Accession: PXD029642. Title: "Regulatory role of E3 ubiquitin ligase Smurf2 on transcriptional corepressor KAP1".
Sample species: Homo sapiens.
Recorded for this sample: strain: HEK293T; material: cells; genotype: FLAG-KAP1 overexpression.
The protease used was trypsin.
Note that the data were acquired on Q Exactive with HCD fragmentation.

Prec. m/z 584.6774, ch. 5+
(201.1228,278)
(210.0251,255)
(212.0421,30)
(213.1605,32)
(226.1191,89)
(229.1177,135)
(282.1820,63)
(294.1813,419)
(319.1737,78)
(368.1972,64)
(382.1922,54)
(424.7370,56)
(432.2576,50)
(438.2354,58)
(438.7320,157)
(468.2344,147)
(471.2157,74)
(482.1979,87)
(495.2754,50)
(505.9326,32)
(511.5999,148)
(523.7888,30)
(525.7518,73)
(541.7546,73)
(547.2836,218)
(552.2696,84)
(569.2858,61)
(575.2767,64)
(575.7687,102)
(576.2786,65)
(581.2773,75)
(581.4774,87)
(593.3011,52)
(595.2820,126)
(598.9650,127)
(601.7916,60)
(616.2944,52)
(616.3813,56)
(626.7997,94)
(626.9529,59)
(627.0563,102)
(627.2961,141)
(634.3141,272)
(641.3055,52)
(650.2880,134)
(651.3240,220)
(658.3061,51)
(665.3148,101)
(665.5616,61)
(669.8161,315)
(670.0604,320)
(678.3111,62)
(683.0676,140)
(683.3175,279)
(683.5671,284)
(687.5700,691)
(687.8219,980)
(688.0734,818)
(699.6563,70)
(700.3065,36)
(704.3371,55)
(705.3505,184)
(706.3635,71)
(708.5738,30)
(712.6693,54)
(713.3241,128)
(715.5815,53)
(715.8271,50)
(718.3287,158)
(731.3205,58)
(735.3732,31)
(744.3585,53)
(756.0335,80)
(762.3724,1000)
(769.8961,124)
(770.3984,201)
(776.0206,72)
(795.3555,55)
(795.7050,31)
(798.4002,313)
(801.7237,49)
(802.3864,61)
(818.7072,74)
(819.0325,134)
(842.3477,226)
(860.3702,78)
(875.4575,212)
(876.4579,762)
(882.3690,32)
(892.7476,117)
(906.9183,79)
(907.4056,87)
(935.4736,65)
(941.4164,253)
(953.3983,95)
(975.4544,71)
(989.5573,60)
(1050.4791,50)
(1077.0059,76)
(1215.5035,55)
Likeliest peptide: ATAGDTHLGGEDFDNRLVS(+27.99)HFVEEFK
Confidence: 85%
Alternatives: none of these 15%
PTMs: formylation on S19; Calculated monoisotopic mass: 2918.3471 Da; Precursor mass error: +1.2 ppm; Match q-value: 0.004; Organism: Homo sapiens; Neutral mass: 2918.351 Da; Order not fixed by the main ion series: A1-A3, G4-T6, G9-D12, F13-D14, N15-L17, F25-K26
Peak identities: 226.1191 b3-18; 294.1813 y2; 468.2344 y7(2+); 511.5999 y12(3+); 525.7518 y8(2+); 552.2696 y4; 575.2767 y9(2+); 581.2773 p-17(5+); 581.4774 p-17(5+) M+1; 598.9650 y14(3+); 634.3141 y5-17; 651.3240 y5; 718.3287 y18(3+); 756.0335 y19(3+); 798.4002 y6; 801.7237 y20(3+); 892.7476 y23(3+); 935.4736 y7; 1050.4791 y8; 1077.0059 y18(2+)